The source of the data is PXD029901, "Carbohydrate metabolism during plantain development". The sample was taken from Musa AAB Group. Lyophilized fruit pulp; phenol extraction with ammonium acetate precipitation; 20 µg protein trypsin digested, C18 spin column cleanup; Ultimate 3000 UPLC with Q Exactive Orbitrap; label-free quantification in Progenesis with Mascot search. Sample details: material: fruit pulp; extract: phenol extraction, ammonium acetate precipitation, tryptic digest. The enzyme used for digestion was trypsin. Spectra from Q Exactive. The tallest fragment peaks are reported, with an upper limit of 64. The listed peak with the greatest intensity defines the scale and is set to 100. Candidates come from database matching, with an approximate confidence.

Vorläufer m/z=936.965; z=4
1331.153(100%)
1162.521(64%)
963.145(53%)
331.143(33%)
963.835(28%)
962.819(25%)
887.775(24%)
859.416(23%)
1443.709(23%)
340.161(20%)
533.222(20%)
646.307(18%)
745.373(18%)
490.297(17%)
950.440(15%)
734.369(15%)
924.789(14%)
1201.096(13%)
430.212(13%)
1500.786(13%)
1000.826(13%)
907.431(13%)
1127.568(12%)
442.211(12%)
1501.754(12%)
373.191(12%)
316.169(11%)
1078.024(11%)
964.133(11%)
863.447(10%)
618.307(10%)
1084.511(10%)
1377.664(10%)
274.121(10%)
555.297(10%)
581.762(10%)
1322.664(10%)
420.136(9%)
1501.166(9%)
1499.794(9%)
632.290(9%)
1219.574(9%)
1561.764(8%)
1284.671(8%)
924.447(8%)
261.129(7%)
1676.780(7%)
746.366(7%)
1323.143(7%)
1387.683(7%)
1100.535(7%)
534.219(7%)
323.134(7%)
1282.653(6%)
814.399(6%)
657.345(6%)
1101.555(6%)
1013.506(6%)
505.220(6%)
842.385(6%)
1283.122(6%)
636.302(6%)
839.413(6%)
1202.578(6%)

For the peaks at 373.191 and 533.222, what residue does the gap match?
The distance between the peaks is 160.031, which fits the residue mass of cysteine (C) with carbamidomethylation, 160.031.

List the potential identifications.
MAIGC(cam)IVNPQPYFVEVLHDALSKPDTDEDTLTR [near certain, 99%]

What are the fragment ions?
int. C(cam)I = 274.12 | b3 = 316.17 | int. IGC(cam) = 331.14 | int. NPQ = 340.16 | b4 = 373.19 | int. GC(cam)IV = 430.21 | y4 = 490.30 | b5 = 533.22 | y10²⁺ = 581.76 | a6 = 618.31 | int. PYFVE = 636.30 | b6 = 646.31 | y6 = 734.37 | b7 = 745.37 | b8-NH3 = 842.39 | b8 = 859.42 | y23³⁺ = 887.78 | y16²⁺ = 907.43 | y8 = 950.44 | y25³⁺ = 962.82 | y25³⁺ 13C = 963.15 | y26³⁺ = 1000.83 | y18²⁺ = 1013.51 | y19²⁺ = 1078.02 | b10 = 1084.51 | y20²⁺ = 1127.57 | y10 = 1162.52 | y21²⁺ = 1201.10 | y23²⁺ = 1331.15 | y12 = 1377.66 | y25²⁺ = 1443.71 | y14 = 1561.76 | y15 = 1676.78

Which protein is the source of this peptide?
(wild Malaysian banana) hypothetical protein (GSMUA_105710.1, A0A8D7F4M5, Musa acuminata), residues 246 to 278; number of other genes with the same peptide: 1.

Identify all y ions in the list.
y4, y6, y8, y10, y12, y14, y15, y16, y18, y19, y20, y21, y23, y25 and y26.

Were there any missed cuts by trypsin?
No, none.

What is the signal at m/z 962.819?
m/z: 962.819 | Ion: y25³⁺ | Description: the last 25 residues (PQPYFVEVLHDALSKPDTDEDTLTR), charge 3+